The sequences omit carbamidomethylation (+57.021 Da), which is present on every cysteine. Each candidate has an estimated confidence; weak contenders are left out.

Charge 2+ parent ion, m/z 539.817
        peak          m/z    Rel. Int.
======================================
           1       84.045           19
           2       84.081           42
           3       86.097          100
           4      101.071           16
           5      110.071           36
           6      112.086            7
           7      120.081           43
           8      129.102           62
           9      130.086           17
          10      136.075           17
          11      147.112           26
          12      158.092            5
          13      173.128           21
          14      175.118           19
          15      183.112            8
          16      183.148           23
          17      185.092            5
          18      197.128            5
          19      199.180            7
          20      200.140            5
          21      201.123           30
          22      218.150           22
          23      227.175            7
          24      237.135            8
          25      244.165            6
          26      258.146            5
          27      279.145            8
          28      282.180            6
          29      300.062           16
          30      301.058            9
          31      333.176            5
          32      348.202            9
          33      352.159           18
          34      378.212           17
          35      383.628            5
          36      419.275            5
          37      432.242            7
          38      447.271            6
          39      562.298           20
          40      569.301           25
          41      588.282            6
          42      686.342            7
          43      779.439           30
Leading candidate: LSVPIHVDAK
ID confidence: firm, 99%
Lower-ranked matches: none
Mods: none
Chemical formula: C49H83N13O14
Intensity explained: 67%
Bonds covered: 7 of 9
Residues whose order the peaks leave open: L1-S2, P4-I5
Fragment matches: {"86.10": "immonium L/I", "129.10": "y(1)-18", "84.08": "immonium K-17", "110.07": "immonium H", "201.12": "b(2)", "779.44": "y(7)", "147.11": "y(1)", "569.30": "y(5)", "218.15": "y(2)", "173.13": "a(2)", "562.30": "int PIHVD", "352.16": "int HVD", "130.09": "y(1)-17", "348.20": "int PIH", "183.11": "b(2)-18", "237.14": "int HV", "432.24": "y(4)", "282.18": "b(3)-18", "447.27": "int VPIH", "197.13": "int VP", "333.18": "y(3)", "200.14": "y(2)-18"}

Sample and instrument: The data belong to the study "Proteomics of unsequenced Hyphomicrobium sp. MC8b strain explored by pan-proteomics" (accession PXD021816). Sample: Hyphomicrobium sp. MC8b. Experimental condition: strain: MC8b; material: cells; medium: mineral minimal medium; time: exponential phase; genome: PRJEB40967. The digest was prepared with trypsin. Note that the instrument was Q Exactive HF.